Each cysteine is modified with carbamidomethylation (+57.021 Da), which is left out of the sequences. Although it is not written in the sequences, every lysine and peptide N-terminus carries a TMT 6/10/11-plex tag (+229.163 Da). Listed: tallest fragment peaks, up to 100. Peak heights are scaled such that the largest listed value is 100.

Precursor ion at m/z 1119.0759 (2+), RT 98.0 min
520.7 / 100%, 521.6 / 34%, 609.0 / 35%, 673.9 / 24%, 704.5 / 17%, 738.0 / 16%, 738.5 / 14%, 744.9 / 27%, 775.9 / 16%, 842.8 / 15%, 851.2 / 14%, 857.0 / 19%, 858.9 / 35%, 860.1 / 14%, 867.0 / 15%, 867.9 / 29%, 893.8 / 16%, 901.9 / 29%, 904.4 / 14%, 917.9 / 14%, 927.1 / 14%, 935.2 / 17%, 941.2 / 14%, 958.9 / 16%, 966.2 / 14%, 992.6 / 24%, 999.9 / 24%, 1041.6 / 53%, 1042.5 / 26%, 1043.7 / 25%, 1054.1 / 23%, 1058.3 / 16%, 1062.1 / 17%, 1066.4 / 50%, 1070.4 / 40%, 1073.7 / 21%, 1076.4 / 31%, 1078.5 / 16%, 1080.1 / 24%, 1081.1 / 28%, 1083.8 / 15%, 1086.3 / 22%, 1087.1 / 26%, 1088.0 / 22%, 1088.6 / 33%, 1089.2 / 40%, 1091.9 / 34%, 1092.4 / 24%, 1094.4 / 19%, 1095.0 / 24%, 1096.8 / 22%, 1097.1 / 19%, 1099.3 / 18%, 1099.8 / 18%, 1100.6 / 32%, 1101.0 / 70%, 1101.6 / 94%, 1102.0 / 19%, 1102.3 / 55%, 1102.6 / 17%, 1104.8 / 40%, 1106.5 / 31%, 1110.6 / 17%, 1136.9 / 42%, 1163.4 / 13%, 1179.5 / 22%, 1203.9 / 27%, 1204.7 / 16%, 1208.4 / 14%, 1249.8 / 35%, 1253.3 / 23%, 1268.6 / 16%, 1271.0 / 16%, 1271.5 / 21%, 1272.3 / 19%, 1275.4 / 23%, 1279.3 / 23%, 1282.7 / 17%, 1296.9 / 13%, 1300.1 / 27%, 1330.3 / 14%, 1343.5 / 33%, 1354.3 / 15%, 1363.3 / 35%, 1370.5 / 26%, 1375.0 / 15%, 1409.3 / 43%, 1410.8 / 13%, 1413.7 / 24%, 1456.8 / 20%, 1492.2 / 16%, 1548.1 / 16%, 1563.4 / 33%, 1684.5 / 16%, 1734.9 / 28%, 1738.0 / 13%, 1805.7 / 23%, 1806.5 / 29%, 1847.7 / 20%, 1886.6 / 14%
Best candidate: SDLEANVEALVEESSFLR
Estimated confidence: 0.90
Modifications: only the fixed ones; Molecular formula: C94[13C]4H158N23[15N]O35; Calculated monoisotopic mass: 2236.1426 Da; Share of listed intensity explained: 14%; Bond coverage: 7 of 17; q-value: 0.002; Protein: Keratin, type II cuticular Hb5 (KRT85, P78386); Protein positions: 240-257; Taxon: Homo sapiens; Precursor neutral mass: 2236.137 Da
Labelled peaks:
* 609.0 = y5
* 867.0 = y7
* 941.2 = b7-NH3
* 966.2 = y8
* 1070.4 = b8-NH3
* 1087.1 = b8
* 1088.0 = b8 isotope
* 1253.3 = b10-H2O
* 1271.5 = b10
* 1272.3 = b10 isotope
* 1279.3 = y11
* 1370.5 = b11
* 1563.4 = y14
* 1805.7 = y16
* 1806.5 = y16 isotope

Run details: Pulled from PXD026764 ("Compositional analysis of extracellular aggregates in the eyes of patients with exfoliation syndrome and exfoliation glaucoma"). Source organism: Homo sapiens. Experimental condition: material: lens capsule; fraction: 21% acetonitrile elution step. Cleaved with trypsin. Peptides were fragmented with CID and the spectra were recorded on Orbitrap Fusion. Fragments were measured at unit resolution, so match them within 0.5 m/z.